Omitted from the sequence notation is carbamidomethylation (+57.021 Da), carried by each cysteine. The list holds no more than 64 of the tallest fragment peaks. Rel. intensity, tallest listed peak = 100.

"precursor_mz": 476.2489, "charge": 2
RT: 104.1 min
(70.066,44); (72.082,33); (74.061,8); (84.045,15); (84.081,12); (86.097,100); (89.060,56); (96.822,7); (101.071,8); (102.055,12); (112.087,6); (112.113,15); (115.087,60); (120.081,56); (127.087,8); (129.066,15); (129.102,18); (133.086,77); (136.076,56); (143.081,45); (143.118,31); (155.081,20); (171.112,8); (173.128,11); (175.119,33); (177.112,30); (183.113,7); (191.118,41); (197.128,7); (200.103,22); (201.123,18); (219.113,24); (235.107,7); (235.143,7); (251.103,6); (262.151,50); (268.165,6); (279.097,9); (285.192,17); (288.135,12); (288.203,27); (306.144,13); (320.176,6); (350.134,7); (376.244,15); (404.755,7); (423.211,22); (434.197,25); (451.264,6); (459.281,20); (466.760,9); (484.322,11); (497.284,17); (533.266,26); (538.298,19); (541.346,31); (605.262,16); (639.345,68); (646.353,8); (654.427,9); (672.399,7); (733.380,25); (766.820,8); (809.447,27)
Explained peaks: {"86.097": "imm. L/I", "120.081": "imm. F", "262.151": "y2", "191.118": "a2", "72.082": "imm. V", "175.119": "y1", "533.266": "y5", "434.197": "y4", "733.380": "y7", "219.113": "b2", "306.144": "b3", "288.135": "b3-H2O", "646.353": "y6", "112.087": "imm. R-NH3"}
Interpretation: AFSLVGN(+0.98)SR
How sure: very high
Mods: deamidation on N7; Molecular formula: C41H66N12O14; Error: +1.2 ppm; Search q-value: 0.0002; Precursor neutral mass: 950.483 Da

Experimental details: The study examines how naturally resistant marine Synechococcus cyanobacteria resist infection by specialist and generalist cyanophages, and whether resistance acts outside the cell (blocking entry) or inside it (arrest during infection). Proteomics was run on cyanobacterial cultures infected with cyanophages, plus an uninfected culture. The digestion used trypsin. Tandem mass spectra were obtained on Q Exactive by means of HCD fragmentation.